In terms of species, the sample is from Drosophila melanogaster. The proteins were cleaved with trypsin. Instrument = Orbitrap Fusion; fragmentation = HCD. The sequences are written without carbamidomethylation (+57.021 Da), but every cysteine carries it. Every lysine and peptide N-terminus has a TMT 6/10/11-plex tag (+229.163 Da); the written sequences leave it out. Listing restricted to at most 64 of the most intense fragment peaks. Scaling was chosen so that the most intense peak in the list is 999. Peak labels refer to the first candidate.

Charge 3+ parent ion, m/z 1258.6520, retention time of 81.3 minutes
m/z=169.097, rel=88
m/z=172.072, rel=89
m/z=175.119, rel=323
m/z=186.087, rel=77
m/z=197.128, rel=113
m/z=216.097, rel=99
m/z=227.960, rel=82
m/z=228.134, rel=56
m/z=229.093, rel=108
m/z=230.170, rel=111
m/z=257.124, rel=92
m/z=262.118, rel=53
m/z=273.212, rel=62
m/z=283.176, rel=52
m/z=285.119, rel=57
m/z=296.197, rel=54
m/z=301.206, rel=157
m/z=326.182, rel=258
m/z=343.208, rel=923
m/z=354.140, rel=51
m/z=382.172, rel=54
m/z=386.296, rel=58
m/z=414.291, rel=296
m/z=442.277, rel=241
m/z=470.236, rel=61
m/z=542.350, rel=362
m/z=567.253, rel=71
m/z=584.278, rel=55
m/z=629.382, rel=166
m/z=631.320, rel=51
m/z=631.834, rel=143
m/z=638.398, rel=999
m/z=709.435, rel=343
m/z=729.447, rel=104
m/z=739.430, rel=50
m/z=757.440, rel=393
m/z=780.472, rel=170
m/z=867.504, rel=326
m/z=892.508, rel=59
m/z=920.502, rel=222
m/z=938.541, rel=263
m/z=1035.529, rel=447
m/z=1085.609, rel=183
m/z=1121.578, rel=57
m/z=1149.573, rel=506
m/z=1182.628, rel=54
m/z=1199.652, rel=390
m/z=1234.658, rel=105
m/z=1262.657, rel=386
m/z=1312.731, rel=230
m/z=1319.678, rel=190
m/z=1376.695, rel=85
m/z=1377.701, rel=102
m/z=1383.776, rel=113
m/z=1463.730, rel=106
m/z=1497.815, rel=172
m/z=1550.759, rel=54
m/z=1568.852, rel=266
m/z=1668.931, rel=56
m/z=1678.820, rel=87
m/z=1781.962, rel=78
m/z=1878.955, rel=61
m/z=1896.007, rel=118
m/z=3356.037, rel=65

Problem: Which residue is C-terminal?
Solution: R, that is, arginine.

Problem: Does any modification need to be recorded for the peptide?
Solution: The answer is no.

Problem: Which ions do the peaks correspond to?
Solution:
mz,ion
175.119,y1 +R
343.208,y3 +PA
442.277,y4 +V
638.398,y6 +PV
709.435,y7 +A
780.472,y8 +A
867.504,y9 +S
938.541,y10 +A
1085.609,y11 +F
1199.652,y12 +N
1312.731,y13 +I
1383.776,y14 +A
1497.815,y15 +N
1568.852,y16 +A
1781.962,y19 +GGV
1896.007,y20 +N
301.206,b1 +A
414.291,b2 +I
542.350,b3 +Q
629.382,b4 +S
757.440,b5 +Q
920.502,b6 +Y
1035.529,b7 +D
1149.573,b8 +N
1262.657,b9 +L
1319.678,b10 +G
1376.695,b11 +G
1463.730,b12 +S
1550.759,b13 +S
1678.820,b14 +Q
326.182,y3-NH3
1182.628,y12-NH3
739.430,b5-H2O
273.212,a1
386.296,a2
729.447,a5
892.508,a6
1121.578,a8
1234.658,a9
169.097,int. AP
172.072,int. NG
186.087,int. AN
197.128,int. PV
216.097,int. QS
228.134,int. NL
229.093,int. NGG
257.124,int. ANA
262.118,int. NF
296.197,int. PVV
230.170,tag ion
1377.701,b11 M+1

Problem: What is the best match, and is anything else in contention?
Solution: {"AIQSQYDNLGGSSQSINGGVANAINFASAAPVVPAR": "99%"}

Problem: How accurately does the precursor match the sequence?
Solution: The mass error is +0.2 ppm, as the calculated m/z is 1258.6518.

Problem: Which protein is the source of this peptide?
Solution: RT02919p (TwdlO, Q9VBD8), residues 166 to 201.